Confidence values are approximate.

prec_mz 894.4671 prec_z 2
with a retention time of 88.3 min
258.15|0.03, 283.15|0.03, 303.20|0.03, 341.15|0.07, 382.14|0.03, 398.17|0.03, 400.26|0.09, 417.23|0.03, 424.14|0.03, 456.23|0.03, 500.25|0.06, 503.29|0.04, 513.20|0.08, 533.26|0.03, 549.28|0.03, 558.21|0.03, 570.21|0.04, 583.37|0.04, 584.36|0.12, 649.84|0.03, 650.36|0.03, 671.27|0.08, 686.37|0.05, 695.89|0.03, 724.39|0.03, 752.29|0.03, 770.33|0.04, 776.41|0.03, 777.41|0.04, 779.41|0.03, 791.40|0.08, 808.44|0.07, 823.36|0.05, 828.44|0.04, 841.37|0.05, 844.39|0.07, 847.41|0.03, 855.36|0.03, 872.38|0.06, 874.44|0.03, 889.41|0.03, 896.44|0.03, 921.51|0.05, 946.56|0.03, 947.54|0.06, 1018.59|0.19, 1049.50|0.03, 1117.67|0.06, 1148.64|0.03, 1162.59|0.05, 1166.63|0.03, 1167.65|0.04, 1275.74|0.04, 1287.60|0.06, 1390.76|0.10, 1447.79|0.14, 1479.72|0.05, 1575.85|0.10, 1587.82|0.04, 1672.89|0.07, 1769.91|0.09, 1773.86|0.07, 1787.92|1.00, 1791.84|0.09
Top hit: DPQGNGTVAGFELLLQK selected as M+1
Posterior probability: 80%
Fragment ions:
  341.15 b3
  398.17 b4
  779.41 y15-NH3++
  823.36 b9-NH3
  947.54 y8
  1018.59 y9
  1117.67 y10
  1275.74 y12

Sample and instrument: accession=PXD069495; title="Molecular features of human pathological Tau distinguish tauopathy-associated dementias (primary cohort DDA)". Sampled organism(s): Homo sapiens. The sample: material: cerebral cortex; clinical group: chronic traumatic encephalopathy; extract: sarkosyl-insoluble fraction. Protein cleavage by trypsin. Source instrument: timsTOF Pro.